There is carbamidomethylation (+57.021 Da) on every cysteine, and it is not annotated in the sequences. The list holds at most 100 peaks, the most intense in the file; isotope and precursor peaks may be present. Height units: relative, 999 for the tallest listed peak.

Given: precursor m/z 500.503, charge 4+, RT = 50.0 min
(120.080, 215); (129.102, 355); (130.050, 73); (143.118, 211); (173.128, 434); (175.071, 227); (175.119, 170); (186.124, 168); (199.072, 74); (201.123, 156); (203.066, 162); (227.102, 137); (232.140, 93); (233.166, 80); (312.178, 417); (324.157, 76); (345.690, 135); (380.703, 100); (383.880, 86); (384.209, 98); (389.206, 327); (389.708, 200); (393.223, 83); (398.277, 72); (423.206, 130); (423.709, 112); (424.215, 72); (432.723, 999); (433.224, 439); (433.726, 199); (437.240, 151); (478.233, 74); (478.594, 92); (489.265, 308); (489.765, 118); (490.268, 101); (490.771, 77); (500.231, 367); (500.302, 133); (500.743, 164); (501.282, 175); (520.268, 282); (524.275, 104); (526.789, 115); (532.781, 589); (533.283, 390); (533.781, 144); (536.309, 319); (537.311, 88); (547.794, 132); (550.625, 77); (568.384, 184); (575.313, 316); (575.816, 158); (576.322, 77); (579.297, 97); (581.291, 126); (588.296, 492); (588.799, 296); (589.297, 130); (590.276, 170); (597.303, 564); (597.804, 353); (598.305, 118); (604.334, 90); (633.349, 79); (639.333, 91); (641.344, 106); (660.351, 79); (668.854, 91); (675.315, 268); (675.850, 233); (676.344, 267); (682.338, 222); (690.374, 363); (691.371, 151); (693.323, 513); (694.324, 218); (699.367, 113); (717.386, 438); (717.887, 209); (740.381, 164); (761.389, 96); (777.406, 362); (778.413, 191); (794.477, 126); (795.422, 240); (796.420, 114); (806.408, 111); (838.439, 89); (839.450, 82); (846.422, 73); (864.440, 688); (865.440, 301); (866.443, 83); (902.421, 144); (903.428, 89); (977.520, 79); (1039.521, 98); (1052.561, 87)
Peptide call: DSFKQSLESLSSGLCKGR, probability 99%
Molecular formula: C83H139N25O30S
Protein match: Lysine-specific demethylase 3B (KDM3B, Q7LBC6)
Position in protein: 555-572
Organism: Homo sapiens
Observed mass: 1997.983 Da
Stretches of unproven order: D1-S2, Q5-S6, C15-K16
Identified fragments: {"120.080": "imm(F)", "173.128": "int(SL-CO)", "175.071": "a2", "175.119": "y1", "186.124": "int(KG)", "201.123": "int(SL)", "203.066": "b2", "232.140": "y2", "345.690": "y6++", "389.206": "y7++", "389.708": "y7++ iso1", "432.723": "y8++", "433.224": "y8++ iso1", "433.726": "y8++ iso2", "478.233": "b4", "489.265": "y9++", "489.765": "y9++ iso1", "490.268": "y9++ iso2", "490.771": "y9++ iso3", "520.268": "y4", "524.275": "y10-NH3++", "532.781": "y10++", "533.283": "y10++ iso1", "533.781": "y10++ iso2", "550.625": "y15+++", "588.296": "y11-H2O++", "588.799": "y11-H2O++ iso1", "589.297": "y11-H2O++ iso2", "597.303": "y11++", "597.804": "y11++ iso1", "598.305": "y11++ iso2", "633.349": "y5", "675.315": "b6-H2O", "690.374": "y6", "691.371": "y6 iso1", "693.323": "b6", "694.324": "b6 iso1", "740.381": "b14++", "761.389": "y14++", "777.406": "y7", "778.413": "a7", "806.408": "b7", "846.422": "y8-H2O", "864.440": "y8", "865.440": "y8 iso1", "866.443": "y8 iso2", "977.520": "y9"}

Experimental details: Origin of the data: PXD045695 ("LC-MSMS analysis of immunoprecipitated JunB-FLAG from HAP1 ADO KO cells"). Sample origin: Homo sapiens. The sample: strain: HAP1; material: cells; genotype: ADO knockout, transfected with JUNB-FLAG plasmid; health: chronic myelogenous leukemia derived cell line; treatment: non-targeting control siRNA; dose: 25 nM siRNA; medium: IMDM; extract: JUNB-FLAG immunoprecipitation (Flag-Trap), Arg-C digest. Which instrument and fragmentation? Orbitrap Eclipse and HCD.